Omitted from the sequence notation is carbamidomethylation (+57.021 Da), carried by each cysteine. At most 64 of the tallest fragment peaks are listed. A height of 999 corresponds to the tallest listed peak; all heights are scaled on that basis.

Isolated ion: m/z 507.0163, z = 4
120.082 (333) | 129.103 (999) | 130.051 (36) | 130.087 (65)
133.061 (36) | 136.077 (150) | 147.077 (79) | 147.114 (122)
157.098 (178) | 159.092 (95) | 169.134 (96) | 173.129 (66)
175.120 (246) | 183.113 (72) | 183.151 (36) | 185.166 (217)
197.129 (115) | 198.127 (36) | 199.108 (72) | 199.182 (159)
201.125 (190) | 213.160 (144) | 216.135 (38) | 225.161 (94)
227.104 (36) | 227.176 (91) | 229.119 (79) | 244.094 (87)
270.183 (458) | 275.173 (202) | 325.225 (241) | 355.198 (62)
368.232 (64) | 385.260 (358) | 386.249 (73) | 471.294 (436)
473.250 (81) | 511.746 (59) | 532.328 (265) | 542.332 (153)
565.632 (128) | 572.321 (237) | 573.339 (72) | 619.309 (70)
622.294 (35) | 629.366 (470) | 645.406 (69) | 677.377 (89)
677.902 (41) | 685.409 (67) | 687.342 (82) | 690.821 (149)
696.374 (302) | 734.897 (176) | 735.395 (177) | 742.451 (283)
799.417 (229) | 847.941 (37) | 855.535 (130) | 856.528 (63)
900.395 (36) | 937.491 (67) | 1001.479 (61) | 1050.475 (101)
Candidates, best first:
  DSKPEDFNRPGHIFPLR (almost certain)
Molecular formula: C91H137N27O26 | Theoretical neutral mass: 2024.0228 Da | Error: +6.6 ppm | Explained intensity: 25% | Cleavages seen: 9 of 16 | Observed mass: 2024.036 Da | Residues the ladder does not order: D1-K3, F7-G11, P15-L16
Fragment ions:
120.082 (333) imm F | 129.103 (999) none | 130.051 (36) none | 130.087 (65) none
133.061 (36) none | 136.077 (150) none | 147.077 (79) none | 147.114 (122) none
157.098 (178) none | 159.092 (95) none | 169.134 (96) none | 173.129 (66) none
175.120 (246) y1 | 183.113 (72) none | 183.151 (36) none | 185.166 (217) none
197.129 (115) none | 198.127 (36) none | 199.108 (72) none | 199.182 (159) none
201.125 (190) none | 213.160 (144) none | 216.135 (38) none | 225.161 (94) none
227.104 (36) none | 227.176 (91) none | 229.119 (79) none | 244.094 (87) none
270.183 (458) none | 275.173 (202) none | 325.225 (241) none | 355.198 (62) internal KPE
368.232 (64) y3-NH3 | 385.260 (358) y3 | 386.249 (73) none | 471.294 (436) none
473.250 (81) none | 511.746 (59) none | 532.328 (265) y4 | 542.332 (153) none
565.632 (128) y14(3+) | 572.321 (237) none | 573.339 (72) none | 619.309 (70) none
622.294 (35) b11(2+) | 629.366 (470) none | 645.406 (69) y5 | 677.377 (89) y11(2+)
677.902 (41) none | 685.409 (67) none | 687.342 (82) none | 690.821 (149) b12(2+)
696.374 (302) none | 734.897 (176) y12(2+) | 735.395 (177) y12(2+) M+1 | 742.451 (283) none
799.417 (229) y13(2+) | 847.941 (37) y14(2+) | 855.535 (130) none | 856.528 (63) none
900.395 (36) none | 937.491 (67) none | 1001.479 (61) none | 1050.475 (101) none

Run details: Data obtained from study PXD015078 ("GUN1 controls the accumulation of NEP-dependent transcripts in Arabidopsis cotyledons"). Species: Arabidopsis thaliana. Proteins were subjected to digestion with trypsin. Acquired on Q Exactive.